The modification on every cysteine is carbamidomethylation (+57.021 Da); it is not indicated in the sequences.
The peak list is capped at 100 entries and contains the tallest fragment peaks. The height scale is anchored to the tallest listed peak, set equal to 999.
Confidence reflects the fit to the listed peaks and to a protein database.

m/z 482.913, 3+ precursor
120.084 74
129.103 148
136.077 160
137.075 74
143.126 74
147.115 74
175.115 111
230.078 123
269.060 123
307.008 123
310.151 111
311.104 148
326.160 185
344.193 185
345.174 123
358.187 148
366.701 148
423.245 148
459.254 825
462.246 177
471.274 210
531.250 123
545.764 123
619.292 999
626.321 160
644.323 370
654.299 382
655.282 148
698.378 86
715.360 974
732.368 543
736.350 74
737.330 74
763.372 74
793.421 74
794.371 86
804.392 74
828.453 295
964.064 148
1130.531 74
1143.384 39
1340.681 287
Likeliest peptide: TEKGDLALCPQSK
Conf.: very strong
Modified residues: only the fixed ones | Chemical formula: C60H103N17O22S | Intensity explained: 58% | Cleavages seen: 6 of 12 | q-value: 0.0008 | Order not shown by the fragments: T1-D5, P10-S12
Labelled peaks:
ion	m/z
y1-H2O	129.103
y1	147.115
y5²⁺	310.151
y3-H2O	344.193
y3-NH3	345.174
b7²⁺	358.187
y4	459.254
b5	531.250
y5	619.292
b6-H2O	626.321
b6	644.323
b7	715.360
y6	732.368
b8	828.453

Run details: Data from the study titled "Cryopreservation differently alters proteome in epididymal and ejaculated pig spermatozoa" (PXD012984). The biological source of the sample is Sus scrofa domesticus. The study compares the proteome of fresh and frozen-thawed boar spermatozoa taken from the cauda epididymis and from the ejaculate of the same boars, which differ in how well they survive freezing. Four sperm sources (fresh and frozen-thawed, epididymal and ejaculated) were quantified by SWATH with three technical replicates each. Sample details: material: spermatozoa. Protein cleavage by trypsin. Instrument used: TripleTOF 5600.